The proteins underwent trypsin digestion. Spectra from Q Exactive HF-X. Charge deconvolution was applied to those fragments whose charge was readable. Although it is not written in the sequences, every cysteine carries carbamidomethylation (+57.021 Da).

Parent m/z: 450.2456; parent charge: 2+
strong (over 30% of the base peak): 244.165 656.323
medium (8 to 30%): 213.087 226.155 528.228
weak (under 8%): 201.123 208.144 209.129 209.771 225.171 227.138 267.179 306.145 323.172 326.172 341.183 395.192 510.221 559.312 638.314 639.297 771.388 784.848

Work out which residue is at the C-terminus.
Lysine, symbol K.

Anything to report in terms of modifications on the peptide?
None.

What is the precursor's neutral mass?
Taking the proton mass 1.00728 off the m/z and then multiplying by 2 gives 898.477 Da.

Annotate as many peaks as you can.
internal LS = 201.123 | b2-H2O+ = 208.144 | b2-NH3+ = 209.129 | internal PD = 213.087 | b2+ = 226.155 | y2-NH3+ = 227.138 | y2+ = 244.165 | b3-H2O+ = 323.172 | internal PDL = 326.172 | b3+ = 341.183 | internal PDLSD = 528.228 | y5+ = 559.312 | b6-H2O+ = 638.314 | b6-NH3+ = 639.297 | b6+ = 656.323 | y7+ = 771.388

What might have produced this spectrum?
1) KPDLSDPK (probable, 90%)

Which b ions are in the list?
b2, b3 and b6.

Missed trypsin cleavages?
None.

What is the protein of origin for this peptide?
Cytochrome b6-f complex subunit 4 (petD, P28057, Picosynechococcus sp.), residues 6 to 13.

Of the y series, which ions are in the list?
y2, y5 and y7.